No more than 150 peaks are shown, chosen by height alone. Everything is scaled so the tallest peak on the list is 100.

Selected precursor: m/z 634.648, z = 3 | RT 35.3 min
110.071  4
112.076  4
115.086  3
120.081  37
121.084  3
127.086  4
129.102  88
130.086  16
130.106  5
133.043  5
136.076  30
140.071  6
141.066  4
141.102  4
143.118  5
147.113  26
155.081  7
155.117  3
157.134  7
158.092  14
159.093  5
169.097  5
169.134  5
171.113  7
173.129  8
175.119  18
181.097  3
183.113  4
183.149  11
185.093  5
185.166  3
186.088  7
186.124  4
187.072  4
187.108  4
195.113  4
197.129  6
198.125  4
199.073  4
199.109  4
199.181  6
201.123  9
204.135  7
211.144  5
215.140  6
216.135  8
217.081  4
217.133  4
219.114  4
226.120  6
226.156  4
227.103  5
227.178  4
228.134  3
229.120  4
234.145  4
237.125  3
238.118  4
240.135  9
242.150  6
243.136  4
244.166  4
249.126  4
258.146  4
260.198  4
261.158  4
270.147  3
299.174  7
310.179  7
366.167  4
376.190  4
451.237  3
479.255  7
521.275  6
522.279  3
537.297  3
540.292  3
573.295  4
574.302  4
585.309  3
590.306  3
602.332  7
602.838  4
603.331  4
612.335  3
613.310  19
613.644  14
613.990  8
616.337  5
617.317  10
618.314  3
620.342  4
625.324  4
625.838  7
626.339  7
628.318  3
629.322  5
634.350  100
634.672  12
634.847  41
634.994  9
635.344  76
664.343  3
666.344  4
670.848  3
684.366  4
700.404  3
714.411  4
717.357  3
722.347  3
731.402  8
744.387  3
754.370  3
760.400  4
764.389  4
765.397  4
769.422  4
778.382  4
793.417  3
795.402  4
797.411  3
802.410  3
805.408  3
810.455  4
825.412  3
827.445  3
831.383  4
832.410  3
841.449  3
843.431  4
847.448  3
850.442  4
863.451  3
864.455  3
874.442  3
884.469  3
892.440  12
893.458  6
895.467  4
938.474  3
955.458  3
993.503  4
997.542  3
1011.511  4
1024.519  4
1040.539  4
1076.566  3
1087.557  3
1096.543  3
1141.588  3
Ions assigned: 147.11 [y1 +K]; 310.18 [y2 +Y]; 537.30 [y4 +NI]; 666.34 [y5 +E]; 795.40 [y6 +E]; 892.44 [y7 +P]; 1096.54 [y9 +GF]; 186.09 [b2 +NA]; 299.17 [b3 +I]; 129.10 [y1-H2O]; 130.09 [y1-NH3]; 874.44 [y7-H2O]; 625.32 [b6-H2O]; 158.09 [a2]; 120.08 [imm(F)]; 136.08 [imm(Y)]; 121.08 [imm(F) isotope]; 130.11 [y1-H2O isotope]
Putative peptide: NAISEKYGFPEENIYK
Reliability: 0.90
Chemical formula: C87H128N20O28
Calculated monoisotopic mass: 1900.9207 Da
Matched intensity: 25%
Cleavages seen: 9 of 15
Residues whose order the peaks leave open: N1-A2, S4-Y7, G8-F9, N13-I14

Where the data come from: Conditions of this sample: run type: standard. The data were collected using HCD fragmentation. No biological sample was used; the peptides were synthesised.